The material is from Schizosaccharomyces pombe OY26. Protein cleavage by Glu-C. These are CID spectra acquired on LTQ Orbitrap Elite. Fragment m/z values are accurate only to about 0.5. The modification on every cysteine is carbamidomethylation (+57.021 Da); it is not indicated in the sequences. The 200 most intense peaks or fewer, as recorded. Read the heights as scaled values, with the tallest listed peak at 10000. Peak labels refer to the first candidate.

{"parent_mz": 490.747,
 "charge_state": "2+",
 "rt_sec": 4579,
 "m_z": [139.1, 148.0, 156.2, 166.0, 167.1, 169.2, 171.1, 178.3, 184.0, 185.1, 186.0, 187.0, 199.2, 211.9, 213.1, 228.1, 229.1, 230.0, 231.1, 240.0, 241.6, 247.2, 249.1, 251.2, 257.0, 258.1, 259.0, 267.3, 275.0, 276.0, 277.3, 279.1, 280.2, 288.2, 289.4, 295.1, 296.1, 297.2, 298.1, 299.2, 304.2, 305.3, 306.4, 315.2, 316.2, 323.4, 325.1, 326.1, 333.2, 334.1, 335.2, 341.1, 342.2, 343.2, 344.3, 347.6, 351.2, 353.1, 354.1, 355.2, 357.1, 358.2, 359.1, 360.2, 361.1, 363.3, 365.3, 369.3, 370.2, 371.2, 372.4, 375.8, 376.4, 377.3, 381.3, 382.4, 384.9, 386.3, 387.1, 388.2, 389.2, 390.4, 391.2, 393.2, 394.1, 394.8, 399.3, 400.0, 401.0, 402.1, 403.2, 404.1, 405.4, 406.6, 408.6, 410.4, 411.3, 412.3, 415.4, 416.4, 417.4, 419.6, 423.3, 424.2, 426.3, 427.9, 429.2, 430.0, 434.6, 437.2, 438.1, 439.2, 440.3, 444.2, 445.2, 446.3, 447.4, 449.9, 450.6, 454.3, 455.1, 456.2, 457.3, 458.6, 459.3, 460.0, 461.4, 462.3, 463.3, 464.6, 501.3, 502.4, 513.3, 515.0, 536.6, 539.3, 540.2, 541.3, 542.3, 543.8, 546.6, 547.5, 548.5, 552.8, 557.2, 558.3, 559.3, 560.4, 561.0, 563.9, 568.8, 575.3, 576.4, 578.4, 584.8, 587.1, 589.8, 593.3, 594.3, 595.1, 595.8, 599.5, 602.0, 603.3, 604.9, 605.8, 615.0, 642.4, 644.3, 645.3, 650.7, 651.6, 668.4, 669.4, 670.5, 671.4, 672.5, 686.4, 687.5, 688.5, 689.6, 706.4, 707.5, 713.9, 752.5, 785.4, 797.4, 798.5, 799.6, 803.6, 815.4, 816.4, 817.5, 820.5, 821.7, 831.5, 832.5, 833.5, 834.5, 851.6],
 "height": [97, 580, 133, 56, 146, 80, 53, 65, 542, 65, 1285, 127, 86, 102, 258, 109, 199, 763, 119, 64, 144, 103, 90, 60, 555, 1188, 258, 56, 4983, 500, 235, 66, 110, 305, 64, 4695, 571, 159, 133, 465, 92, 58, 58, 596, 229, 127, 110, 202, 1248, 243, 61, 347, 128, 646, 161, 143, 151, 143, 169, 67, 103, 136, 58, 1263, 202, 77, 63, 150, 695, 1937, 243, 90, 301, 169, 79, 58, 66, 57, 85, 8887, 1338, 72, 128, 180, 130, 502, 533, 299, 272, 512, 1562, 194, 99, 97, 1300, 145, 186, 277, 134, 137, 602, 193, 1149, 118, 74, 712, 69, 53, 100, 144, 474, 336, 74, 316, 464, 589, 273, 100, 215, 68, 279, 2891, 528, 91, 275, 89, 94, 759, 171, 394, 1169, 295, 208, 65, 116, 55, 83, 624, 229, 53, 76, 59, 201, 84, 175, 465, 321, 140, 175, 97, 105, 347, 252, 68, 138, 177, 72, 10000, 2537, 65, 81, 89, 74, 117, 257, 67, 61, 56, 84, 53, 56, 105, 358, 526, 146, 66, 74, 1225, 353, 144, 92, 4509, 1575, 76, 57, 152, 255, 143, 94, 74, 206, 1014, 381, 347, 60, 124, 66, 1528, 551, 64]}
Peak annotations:
b2-H2O	257.0
b2-NH3	258.1
b2	275.0
y2	295.1
a3	360.2
b3-H2O	370.2
b3-NH3	371.2
b3	388.2
b3 13C	389.2
y3	423.3
y3 13C	424.2
y4-H2O	462.3
y4-H2O 13C	463.3
b4	501.3
b4 13C	502.4
b5-NH3	541.3
b5-NH3 13C	542.3
b5	558.3
y5-H2O	575.3
y5	593.3
y5 13C	594.3
b6-H2O	668.4
b6-NH3	669.4
b6-NH3 13C	670.5
b6	686.4
b6 13C	687.5
y6	706.4
y6 13C	707.5
b7-H2O	815.4
b7-NH3	816.4
b7-NH3 13C	817.5
y7	820.5
b7	833.5
b7 13C	834.5
Sequence: CNLLGKFE
Match confidence: confident, 99%
Elemental formula: C43H69N11O13S
Monoisotopic mass: 979.4797 Da
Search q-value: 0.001
Observed mass: 979.479 Da